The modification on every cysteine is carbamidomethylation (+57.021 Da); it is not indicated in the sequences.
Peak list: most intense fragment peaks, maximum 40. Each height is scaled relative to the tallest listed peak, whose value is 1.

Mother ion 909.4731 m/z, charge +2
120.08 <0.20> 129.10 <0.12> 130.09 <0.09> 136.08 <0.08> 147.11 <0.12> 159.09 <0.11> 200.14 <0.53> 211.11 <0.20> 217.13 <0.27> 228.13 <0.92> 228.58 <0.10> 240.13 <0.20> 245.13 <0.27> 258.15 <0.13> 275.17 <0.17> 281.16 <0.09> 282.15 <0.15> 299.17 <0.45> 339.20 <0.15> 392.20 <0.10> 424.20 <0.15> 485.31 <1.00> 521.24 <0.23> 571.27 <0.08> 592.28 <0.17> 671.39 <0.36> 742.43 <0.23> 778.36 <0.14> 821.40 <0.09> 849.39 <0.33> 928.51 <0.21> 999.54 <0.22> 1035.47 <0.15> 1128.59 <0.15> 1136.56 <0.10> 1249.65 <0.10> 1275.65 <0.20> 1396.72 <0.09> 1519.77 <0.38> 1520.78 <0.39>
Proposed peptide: NLAPFFEAWAWPIQK
Certainty: 99%
Modified residues: none | Elemental formula: C91H124N20O20 | Theoretical neutral mass: 1816.9301 Da | Precursor error: +0.9 ppm | Bond coverage: 11 of 14 | Protein: TRPM8 channel-associated factor 1 (TCAF1, Q9Y4C2) | Stretches of unproven order: N1-L2, P4-F5, P12-I13
Annotated peaks:
120.08 <0.20>[imm(F)] 129.10 <0.12>[y1-H2O] 130.09 <0.09>[y1-NH3] 136.08 <0.08>[?] 147.11 <0.12>[y1] 159.09 <0.11>[imm(W)] 200.14 <0.53>[a2] 211.11 <0.20>[b2-NH3] 217.13 <0.27>[int. PF-CO] 228.13 <0.92>[b2] 228.58 <0.10>[?] 240.13 <0.20>[?] 245.13 <0.27>[int. PF] 258.15 <0.13>[y2-NH3] 275.17 <0.17>[y2] 281.16 <0.09>[b3-H2O] 282.15 <0.15>[b3-NH3] 299.17 <0.45>[b3] 339.20 <0.15>[int. PIQ] 392.20 <0.10>[int. PFF] 424.20 <0.15>[?] 485.31 <1.00>[y4] 521.24 <0.23>[int. PFFE] 571.27 <0.08>[?] 592.28 <0.17>[int. PFFEA] 671.39 <0.36>[y5] 742.43 <0.23>[y6] 778.36 <0.14>[int. PFFEAW] 821.40 <0.09>[?] 849.39 <0.33>[?] 928.51 <0.21>[y7] 999.54 <0.22>[y8] 1035.47 <0.15>[?] 1128.59 <0.15>[y9] 1136.56 <0.10>[?] 1249.65 <0.10>[?] 1275.65 <0.20>[y10] 1396.72 <0.09>[?] 1519.77 <0.38>[y12] 1520.78 <0.39>[y12 13C]

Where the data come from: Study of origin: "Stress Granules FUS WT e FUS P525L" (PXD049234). Species of origin: Homo sapiens. Sample details: material: stress granule immunoprecipitate; genotype: FUS wild type; treatment: anti-GFP pull-down (GFP-G3BP1); stress: sodium arsenite 0.5 mM. The protein sample was treated with trypsin for digestion. Recorded with HCD fragmentation (instrument: Orbitrap Exploris 480).